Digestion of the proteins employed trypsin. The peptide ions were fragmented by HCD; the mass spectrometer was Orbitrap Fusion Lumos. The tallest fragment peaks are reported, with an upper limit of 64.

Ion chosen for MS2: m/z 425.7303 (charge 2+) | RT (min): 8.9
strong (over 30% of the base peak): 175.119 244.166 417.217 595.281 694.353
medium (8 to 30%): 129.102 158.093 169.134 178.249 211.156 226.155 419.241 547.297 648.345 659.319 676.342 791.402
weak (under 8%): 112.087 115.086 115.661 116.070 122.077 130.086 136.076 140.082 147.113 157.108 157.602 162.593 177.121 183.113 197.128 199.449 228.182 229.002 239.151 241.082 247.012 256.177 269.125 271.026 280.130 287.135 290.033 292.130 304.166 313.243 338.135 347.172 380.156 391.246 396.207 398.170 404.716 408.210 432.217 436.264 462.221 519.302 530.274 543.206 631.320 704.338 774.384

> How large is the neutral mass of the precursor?
The calculation (m/z − 1.00728) × 2 returns 849.446 Da.

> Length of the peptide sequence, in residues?
7 residues long.

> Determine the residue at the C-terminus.
The residue is arginine (R).

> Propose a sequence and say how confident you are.
1. RVYAGER 98%

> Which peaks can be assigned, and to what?
R-NH3 immonium 112.087, Y immonium 136.076, y1-H2O 157.108, y1-NH3 158.093, y1 175.119, a2 228.182, b2-NH3 239.151, b2 256.177, y2-NH3 287.135, YAG internal 292.130, a3 391.246, precursor-NH3++ 417.217, b3 419.241, y4 432.217, a5 519.302, b5-NH3 530.274, b5 547.297, y5 595.281, a6 648.345, b6-NH3 659.319, b6 676.342, y6 694.353

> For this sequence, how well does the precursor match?
Since the calculated m/z is 425.7301, the error works out to +0.4 ppm.

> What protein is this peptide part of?
Aminodeoxyfutalosine synthase (mqnE, Q2RHE3), residues 24 to 30 (shared; other genes: 2).